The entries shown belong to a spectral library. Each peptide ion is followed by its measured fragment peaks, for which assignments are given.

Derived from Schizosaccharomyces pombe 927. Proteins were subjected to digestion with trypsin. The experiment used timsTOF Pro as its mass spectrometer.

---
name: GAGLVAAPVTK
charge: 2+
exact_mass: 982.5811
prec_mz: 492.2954
m_z: [212.137, 214.150, 223.185, 232.834, 254.146, 261.151, 268.178, 284.197, 286.179, 298.175, 314.167, 325.216, 326.228, 334.200, 355.196, 364.430, 369.215, 378.253, 382.186, 395.155, 398.234, 401.645, 406.169, 420.189, 426.274, 427.215, 444.284, 444.301, 447.160, 450.288, 461.274, 463.727, 479.238, 484.224, 515.313, 526.260, 539.265, 549.196, 568.299, 570.308, 586.362, 587.358, 587.378, 592.230, 593.275, 601.259, 608.321, 624.337, 644.337, 644.379, 685.423, 687.442, 705.404, 711.378, 762.316, 776.376, 781.422, 797.372, 797.399, 798.508, 810.493, 852.258, 870.401, 871.418]
y: [233, 111, 131, 113, 210, 115, 188, 115, 145, 115, 175, 263, 109, 188, 173, 178, 252, 137, 214, 199, 154, 220, 111, 135, 169, 143, 999, 240, 128, 150, 212, 152, 130, 176, 152, 152, 126, 165, 120, 139, 629, 608, 122, 180, 109, 109, 131, 145, 193, 169, 757, 120, 133, 111, 111, 109, 111, 116, 109, 477, 139, 126, 319, 154]
label: [null, null, null, null, null, null, null, "internal-LVA", null, "internal-PVT", null, null, null, null, null, null, "internal-APVT", null, null, null, "b5", null, null, null, "y4-H2O", null, "y4", null, null, null, null, null, null, null, "y5", null, null, null, null, null, "y6", null, null, null, null, null, null, null, null, null, "y7", null, null, null, null, null, null, null, null, "y8", null, null, null, null]
Confidence: very strong, 99%

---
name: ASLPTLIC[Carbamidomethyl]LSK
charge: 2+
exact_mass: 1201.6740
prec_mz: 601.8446
m_z: [246.159, 254.149, 257.090, 286.149, 296.198, 299.959, 345.123, 387.208, 390.206, 397.283, 409.128, 415.127, 429.211, 434.234, 445.020, 458.693, 466.806, 470.244, 476.221, 488.252, 495.631, 498.233, 499.212, 500.314, 507.257, 537.337, 538.765, 558.363, 568.301, 571.783, 573.207, 582.295, 585.309, 608.395, 620.346, 627.320, 637.336, 639.341, 696.417, 698.387, 702.357, 705.308, 733.428, 734.442, 758.427, 770.446, 784.464, 788.292, 806.183, 834.386, 834.471, 835.448, 839.512, 842.450, 844.458, 881.407, 903.423, 912.403, 912.536, 914.529, 931.529, 960.448, 965.489, 989.588]
y: [78, 53, 55, 64, 61, 82, 37, 137, 35, 121, 38, 39, 48, 53, 43, 85, 57, 43, 40, 37, 39, 38, 39, 79, 211, 57, 73, 42, 62, 38, 65, 44, 46, 43, 386, 84, 37, 43, 68, 38, 44, 44, 156, 175, 37, 59, 36, 50, 67, 52, 198, 60, 42, 39, 87, 50, 172, 42, 53, 37, 999, 37, 39, 51]
label: [null, "b3-H2O", null, null, null, null, null, "internal-LIC[Carbamidomethyl]", null, null, null, null, null, null, null, null, null, null, null, "internal-TLIC[Carbamidomethyl]", null, null, null, null, "y4", null, null, null, null, null, null, null, "internal-PTLIC[Carbamidomethyl]", null, "y5", null, null, null, "b7", "internal-PTLIC[Carbamidomethyl]L", null, null, "y6", null, null, null, null, null, null, null, "y7", null, null, null, null, null, null, null, null, null, "y8", null, null, null]
Confidence: very strong, 99%

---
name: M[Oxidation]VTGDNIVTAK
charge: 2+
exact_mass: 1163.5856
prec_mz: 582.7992
m_z: [219.114, 220.071, 220.115, 247.104, 247.111, 319.195, 341.096, 368.236, 369.179, 388.145, 400.176, 404.184, 418.268, 435.190, 442.231, 456.207, 467.210, 473.236, 473.289, 481.207, 497.201, 506.187, 509.278, 519.253, 523.284, 528.305, 531.353, 540.259, 541.796, 543.288, 566.254, 570.255, 573.779, 575.777, 590.247, 600.197, 600.313, 610.283, 634.249, 645.391, 648.271, 658.303, 674.402, 683.327, 754.384, 760.425, 761.444, 762.431, 771.412, 806.389, 817.441, 820.453, 833.411, 851.376, 863.498, 882.455, 918.489, 923.485, 938.513, 977.526, 1017.550, 1027.547, 1100.597, 1163.531]
y: [70, 66, 76, 185, 185, 127, 76, 81, 225, 164, 129, 160, 261, 83, 122, 122, 66, 285, 80, 72, 107, 87, 69, 66, 93, 73, 160, 70, 88, 93, 86, 117, 82, 101, 183, 71, 76, 113, 124, 73, 71, 69, 120, 425, 188, 126, 117, 164, 74, 89, 610, 99, 89, 162, 137, 180, 999, 80, 75, 106, 67, 241, 302, 311]
label: ["a2", null, null, null, "b2", "y3", null, null, null, "internal-TGDN", null, null, "y4", null, "internal-DNIV", "b5-CH4SO", null, null, null, null, null, null, "y10++", null, null, null, "y5", null, null, null, null, null, null, null, null, null, null, null, "b6", "y6", null, null, null, null, null, "y7", null, null, null, null, "y8", null, null, null, null, null, "y9", null, null, null, "y10", null, null, null]
Confidence: very strong, 99%

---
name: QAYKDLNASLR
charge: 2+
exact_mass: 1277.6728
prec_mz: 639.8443
m_z: [182.678, 207.115, 212.040, 215.135, 221.099, 292.251, 293.167, 345.155, 354.217, 360.199, 364.166, 375.246, 397.704, 412.181, 436.205, 445.189, 446.275, 456.247, 457.245, 460.259, 474.250, 486.236, 501.774, 532.275, 549.140, 558.239, 558.753, 560.314, 561.303, 562.328, 571.281, 576.812, 588.279, 589.269, 608.256, 622.326, 630.820, 630.838, 631.338, 633.164, 673.397, 674.279, 677.339, 694.312, 696.326, 702.344, 705.359, 739.405, 771.413, 788.412, 788.427, 800.395, 893.455, 899.502, 909.449, 916.513, 918.338, 929.459, 1001.370, 1062.500, 1065.370, 1079.583, 1278.679, 1617.033]
y: [87, 115, 59, 58, 57, 78, 78, 81, 55, 56, 59, 73, 64, 59, 63, 87, 167, 59, 62, 92, 91, 69, 72, 78, 60, 106, 63, 354, 58, 69, 75, 57, 58, 128, 98, 189, 105, 368, 885, 59, 316, 95, 66, 76, 72, 78, 56, 66, 60, 180, 999, 85, 65, 69, 64, 355, 160, 94, 64, 62, 78, 675, 925, 62]
label: [null, null, null, null, null, null, null, "b3-H2O", null, null, null, null, null, null, null, null, "y4", null, null, null, null, null, null, null, null, null, null, "y5", null, null, null, null, "b5-H2O", "b5-NH3", null, null, null, "prec-H2O++", "prec-NH3++", null, "y6", null, null, null, null, "b6-NH3", null, null, null, null, "y7", null, null, "y8-NH3", null, "y8", null, null, null, null, null, "y9", "prec", null]
Confidence: very strong, 99%

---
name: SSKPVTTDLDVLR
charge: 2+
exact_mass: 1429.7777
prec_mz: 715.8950
m_z: [274.114, 287.136, 298.175, 303.162, 311.172, 330.112, 341.218, 368.191, 371.236, 387.268, 387.284, 400.215, 419.179, 429.217, 460.252, 469.236, 471.294, 499.290, 514.244, 545.238, 556.359, 564.816, 565.837, 574.291, 594.330, 615.338, 615.381, 621.364, 625.331, 628.866, 632.298, 642.338, 643.300, 643.351, 645.305, 647.339, 657.397, 661.312, 671.365, 692.368, 698.284, 706.856, 706.895, 728.440, 730.413, 742.364, 774.396, 784.459, 787.351, 829.492, 831.460, 831.484, 882.397, 884.434, 932.504, 932.535, 944.522, 1031.583, 1101.609, 1128.627, 1201.656, 1273.677, 1430.784, 1933.024]
y: [40, 44, 38, 67, 42, 47, 38, 42, 97, 120, 41, 40, 37, 85, 40, 99, 61, 76, 45, 52, 44, 57, 38, 49, 48, 105, 191, 44, 51, 117, 39, 53, 38, 41, 42, 67, 42, 38, 219, 44, 41, 39, 41, 82, 227, 67, 61, 38, 40, 39, 208, 47, 69, 40, 391, 59, 103, 113, 39, 999, 148, 137, 809, 95]
label: [null, null, "internal-PVT", "b3", null, null, null, null, null, "y3", null, "b4", null, null, null, null, "a5", "b5", "b10-NH3++", null, null, "y10++", null, null, null, null, "y5", null, null, "y11++", null, null, null, null, null, null, null, null, null, null, null, null, "prec-H2O++", null, "y6", null, null, null, null, null, "y7", null, null, null, "y8", null, null, "y9", null, "y10", null, null, "prec", null]
Confidence: very strong, 99%

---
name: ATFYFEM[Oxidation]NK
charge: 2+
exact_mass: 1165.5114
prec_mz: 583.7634
m_z: [244.164, 282.096, 283.146, 294.120, 311.142, 311.170, 330.138, 344.193, 344.679, 373.153, 373.193, 374.231, 375.256, 381.208, 390.206, 408.188, 411.196, 420.179, 424.151, 431.270, 446.244, 456.240, 472.748, 473.231, 484.289, 490.267, 503.233, 519.219, 519.339, 524.262, 534.260, 537.228, 556.253, 563.217, 576.309, 587.223, 588.362, 603.286, 605.329, 620.299, 624.351, 648.287, 665.333, 675.399, 676.419, 684.303, 710.369, 757.400, 766.341, 775.399, 776.405, 782.441, 783.367, 829.362, 838.466, 847.363, 921.425, 922.459, 925.490, 931.438, 965.435, 994.433, 996.436, 1148.626]
y: [94, 94, 143, 82, 200, 72, 77, 112, 104, 171, 74, 118, 84, 83, 77, 295, 82, 74, 185, 75, 87, 115, 84, 431, 73, 78, 134, 398, 86, 96, 95, 227, 83, 82, 198, 85, 87, 183, 125, 662, 76, 104, 94, 102, 73, 999, 115, 165, 97, 77, 89, 74, 147, 90, 110, 615, 81, 75, 188, 105, 96, 161, 145, 279]
label: [null, null, null, null, null, null, null, "y3-CH4SO", null, null, null, null, null, null, null, "y3", null, null, "internal-FEM[Oxidation]", null, null, null, null, "y4-CH4SO", null, null, null, "y4-H2O", null, null, null, "y4", null, null, null, null, null, null, null, "y5-CH4SO", null, null, null, null, null, "y5", null, null, null, null, null, null, "y6-CH4SO", "y6-H2O", null, "y6", null, null, null, null, null, "y7", null, null]
Confidence: very strong, 99%